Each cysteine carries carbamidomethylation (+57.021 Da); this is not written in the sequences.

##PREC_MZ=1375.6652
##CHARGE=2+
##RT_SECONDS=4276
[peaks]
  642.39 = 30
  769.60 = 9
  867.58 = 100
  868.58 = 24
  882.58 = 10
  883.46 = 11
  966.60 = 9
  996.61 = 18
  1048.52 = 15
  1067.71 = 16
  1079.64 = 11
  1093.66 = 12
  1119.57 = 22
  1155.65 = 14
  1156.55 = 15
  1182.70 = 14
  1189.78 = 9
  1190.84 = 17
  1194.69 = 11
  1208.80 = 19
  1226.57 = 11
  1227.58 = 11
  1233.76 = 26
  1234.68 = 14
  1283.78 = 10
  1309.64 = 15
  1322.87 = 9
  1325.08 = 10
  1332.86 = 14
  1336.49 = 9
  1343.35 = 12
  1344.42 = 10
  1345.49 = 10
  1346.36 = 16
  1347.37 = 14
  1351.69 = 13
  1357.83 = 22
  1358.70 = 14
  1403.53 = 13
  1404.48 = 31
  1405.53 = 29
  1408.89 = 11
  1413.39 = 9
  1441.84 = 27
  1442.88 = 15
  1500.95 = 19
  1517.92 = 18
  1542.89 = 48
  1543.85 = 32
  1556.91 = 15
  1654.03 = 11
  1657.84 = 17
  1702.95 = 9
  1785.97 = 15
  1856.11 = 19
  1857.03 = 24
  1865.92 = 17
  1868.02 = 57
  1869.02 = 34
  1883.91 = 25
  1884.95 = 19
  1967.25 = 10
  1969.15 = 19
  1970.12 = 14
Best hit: YFELLGCPLTDGTTDAEPQPGDVVR
How sure: high, 90%
Modifications: only the fixed ones
Elemental formula: C120H184N30O42S
Mass error: +9.2 ppm
Observed mass: 2749.316 Da
Peak labels: {"y6": 642.39, "y8": 867.58, "y8 isotope": 868.58, "b7": 883.46, "y9": 996.61, "y10": 1067.71, "b9": 1093.66, "y11": 1182.70, "b10": 1194.69, "y12": 1283.78, "b11": 1309.64, "y14": 1441.84, "y14 isotope": 1442.88, "y15": 1556.91, "y16": 1657.84, "b17-H2O": 1865.92, "y18": 1868.02, "y18 isotope": 1869.02, "b17": 1883.91, "b17 isotope": 1884.95}

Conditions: In terms of species, the sample is from Cutibacterium granulosum DSM 20700. Proteolytic enzyme: trypsin. The peptide ions were fragmented by CID; the mass spectrometer was Orbitrap Fusion Lumos. Low-resolution MS/MS; allow 0.5 m/z on fragment masses.